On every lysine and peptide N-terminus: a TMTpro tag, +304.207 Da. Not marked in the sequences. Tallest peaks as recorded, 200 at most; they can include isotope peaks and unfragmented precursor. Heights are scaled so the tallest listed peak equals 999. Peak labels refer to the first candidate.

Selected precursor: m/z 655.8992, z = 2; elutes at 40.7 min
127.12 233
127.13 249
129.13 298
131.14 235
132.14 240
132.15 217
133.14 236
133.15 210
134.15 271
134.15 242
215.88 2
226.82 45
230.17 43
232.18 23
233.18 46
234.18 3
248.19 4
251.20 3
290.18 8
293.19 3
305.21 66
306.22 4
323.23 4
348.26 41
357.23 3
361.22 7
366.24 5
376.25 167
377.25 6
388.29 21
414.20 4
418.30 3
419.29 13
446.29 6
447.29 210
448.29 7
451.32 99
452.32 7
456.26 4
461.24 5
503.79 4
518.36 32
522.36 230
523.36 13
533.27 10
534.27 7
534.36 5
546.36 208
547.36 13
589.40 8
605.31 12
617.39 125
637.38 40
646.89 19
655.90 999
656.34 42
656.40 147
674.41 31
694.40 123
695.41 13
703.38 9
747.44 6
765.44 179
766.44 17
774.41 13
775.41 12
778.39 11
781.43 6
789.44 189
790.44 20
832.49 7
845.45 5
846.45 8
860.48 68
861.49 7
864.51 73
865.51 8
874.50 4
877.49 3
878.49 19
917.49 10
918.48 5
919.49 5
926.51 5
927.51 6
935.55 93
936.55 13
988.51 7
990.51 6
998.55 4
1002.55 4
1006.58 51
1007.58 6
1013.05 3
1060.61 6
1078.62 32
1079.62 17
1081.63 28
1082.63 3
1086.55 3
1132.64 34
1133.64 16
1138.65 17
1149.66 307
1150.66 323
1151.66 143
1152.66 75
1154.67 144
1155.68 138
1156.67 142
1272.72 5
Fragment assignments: reporter ion at 127.12; reporter ion at 127.13; reporter ion at 129.13; reporter ion at 131.14; reporter ion at 132.14; reporter ion at 132.15; reporter ion at 133.14; reporter ion at 133.15; reporter ion at 134.15; reporter ion at 134.15; intact tag at 305.21; intact tag+i at 306.22; a1 at 348.26; b1 at 376.25; b1+i at 377.25; a2 at 419.29; b2 at 447.29; b2+i at 448.29; y1 at 451.32; y1+i at 452.32; a3 at 518.36; y2 at 522.36; y2+i at 523.36; b3 at 546.36; b3+i at 547.36; a4 at 589.40; b4 at 617.39; y3 at 637.38; p-18^2 at 646.89; p^2 at 655.90; p^2+i at 656.40; b5 at 674.41; y4 at 694.40; y4+i at 695.41; y5-18 at 747.44; y5 at 765.44; y5+i at 766.44; b6 at 789.44; b6+i at 790.44; a7 at 832.49; b7 at 860.48; b7+i at 861.49; y6 at 864.51; y6+i at 865.51; y7 at 935.55; y7+i at 936.55
Candidate: AAVAGDAK
Match probability: 0.99
PTMs: only the fixed ones
Monoisotopic mass: 1309.7851 Da
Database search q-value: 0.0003
From protein: Prepilin-type N-terminal cleavage/methylation domain-containing protein (Bd2725, Q6MJP5)
Organism: Bdellovibrio bacteriovorus
Residues the ladder does not order: none

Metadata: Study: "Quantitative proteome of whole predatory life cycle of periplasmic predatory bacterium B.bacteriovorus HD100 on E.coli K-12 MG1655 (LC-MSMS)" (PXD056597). Sample origin: Bdellovibrio bacteriovorus HD100. Enzymatic digestion was performed using trypsin. The instrument was Orbitrap Fusion Lumos.